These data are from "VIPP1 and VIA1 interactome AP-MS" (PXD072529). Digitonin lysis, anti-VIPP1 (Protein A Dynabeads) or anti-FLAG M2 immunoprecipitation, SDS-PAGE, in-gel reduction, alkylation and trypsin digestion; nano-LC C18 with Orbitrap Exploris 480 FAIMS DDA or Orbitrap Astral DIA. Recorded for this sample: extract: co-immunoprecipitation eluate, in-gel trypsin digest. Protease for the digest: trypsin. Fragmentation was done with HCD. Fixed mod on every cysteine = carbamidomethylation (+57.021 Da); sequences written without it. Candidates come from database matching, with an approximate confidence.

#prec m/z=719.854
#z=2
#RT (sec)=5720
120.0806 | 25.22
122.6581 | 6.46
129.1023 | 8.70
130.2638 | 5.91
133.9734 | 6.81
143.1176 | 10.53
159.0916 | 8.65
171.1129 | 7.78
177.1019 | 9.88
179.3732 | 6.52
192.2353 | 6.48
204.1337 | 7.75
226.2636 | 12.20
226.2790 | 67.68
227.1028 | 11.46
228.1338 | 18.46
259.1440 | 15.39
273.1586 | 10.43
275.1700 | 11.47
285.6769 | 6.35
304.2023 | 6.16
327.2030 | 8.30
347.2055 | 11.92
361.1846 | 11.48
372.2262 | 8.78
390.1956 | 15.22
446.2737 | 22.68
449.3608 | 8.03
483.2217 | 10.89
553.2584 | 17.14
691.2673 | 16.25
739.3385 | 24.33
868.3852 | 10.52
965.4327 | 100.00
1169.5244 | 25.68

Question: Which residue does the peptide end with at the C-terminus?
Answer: K (lysine).

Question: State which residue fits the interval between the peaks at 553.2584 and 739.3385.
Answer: A residue mass of 186.0793, that of tryptophan (W), matches the observed gap of 186.0801.

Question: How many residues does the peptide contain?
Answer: Its length is 13 residues.

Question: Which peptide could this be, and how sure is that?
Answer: {"VGLGFPEWYDAGK": 0.99}

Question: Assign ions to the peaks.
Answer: imm. F = 120.0806, a2+ = 129.1023, internal-GL-CO = 143.1176, imm. W = 159.0916, internal-GL = 171.1129, y2+ = 204.1337, internal-PE = 227.1028, internal-GLG = 228.1338, y3+ = 275.1700, b4+ = 327.2030, y4+ = 390.1956, y8++ = 483.2217, y5+ = 553.2584, internal-PEWYD = 691.2673, y6+ = 739.3385, y7+ = 868.3852, y8+ = 965.4327, y10+ = 1169.5244

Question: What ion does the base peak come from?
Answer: The peak at m/z 965.4327 is assigned to y8+, which represents the last 8 residues (PEWYDAGK), charge 1+.

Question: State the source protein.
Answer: Chlorophyll a-b binding protein, chloroplastic (LhcI-7, Q75VY4, Chlamydomonas reinhardtii), residues 95 to 107; the same sequence is also encoded elsewhere (other genes: 1).